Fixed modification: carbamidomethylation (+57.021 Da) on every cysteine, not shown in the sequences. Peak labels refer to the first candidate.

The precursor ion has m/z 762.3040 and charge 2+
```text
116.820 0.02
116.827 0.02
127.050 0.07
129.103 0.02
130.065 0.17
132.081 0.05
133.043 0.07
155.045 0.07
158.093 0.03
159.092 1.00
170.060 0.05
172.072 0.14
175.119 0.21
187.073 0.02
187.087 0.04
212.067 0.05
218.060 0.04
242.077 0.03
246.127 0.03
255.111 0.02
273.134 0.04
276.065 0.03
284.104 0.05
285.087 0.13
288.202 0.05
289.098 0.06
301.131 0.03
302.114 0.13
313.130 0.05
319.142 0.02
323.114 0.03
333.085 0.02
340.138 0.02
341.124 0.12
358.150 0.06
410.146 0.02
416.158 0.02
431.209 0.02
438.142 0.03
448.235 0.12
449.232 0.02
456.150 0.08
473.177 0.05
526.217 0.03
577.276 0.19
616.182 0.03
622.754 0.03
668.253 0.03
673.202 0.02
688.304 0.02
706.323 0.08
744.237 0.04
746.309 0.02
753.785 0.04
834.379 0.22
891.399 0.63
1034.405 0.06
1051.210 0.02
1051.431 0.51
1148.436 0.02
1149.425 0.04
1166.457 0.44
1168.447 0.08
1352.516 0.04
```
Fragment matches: [(133.043, "immonium C(cam)"), (155.045, "b2-17"), (158.093, "y1-17"), (159.092, "immonium W"), (172.072, "b2"), (175.119, "y1"), (187.073, "int. GE"), (218.060, "int. CG"), (273.134, "int. NW-28"), (276.065, "int. DC"), (288.202, "y2"), (289.098, "int. CGA"), (301.131, "int. NW"), (302.114, "int. WD"), (333.085, "int. DCG"), (340.138, "b3-18"), (341.124, "b3-17"), (358.150, "b3"), (416.158, "int. NWD"), (431.209, "y3-17"), (448.235, "y3"), (456.150, "b4-17"), (473.177, "b4"), (526.217, "y9(2+)"), (577.276, "y4"), (616.182, "b5-17"), (668.253, "y11-17(2+)"), (673.202, "b6-17"), (688.304, "y5-18"), (706.323, "y5"), (744.237, "b7-17"), (746.309, "y6-17"), (753.785, "precursor-17(2+)"), (834.379, "y7"), (891.399, "y8"), (1034.405, "y9-17"), (1051.431, "y9"), (1148.436, "y10-18"), (1149.425, "y10-17"), (1166.457, "y10")]
Sequences that fit: {"GNWDCGAGEECIR": "99%"}
Mods: only the fixed ones
Mass error: +0.4 ppm
Bond coverage: 10 of 12
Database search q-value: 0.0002
Residues the ladder does not order: G1-N2, A7-G8

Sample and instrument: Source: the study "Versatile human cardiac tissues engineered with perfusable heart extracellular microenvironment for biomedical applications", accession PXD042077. The biological material was derived from Sus scrofa domesticus. The sample: material: decellularized heart extracellular matrix hydrogel. Protease: trypsin. Instrument: Q Exactive HF (fragmentation by HCD).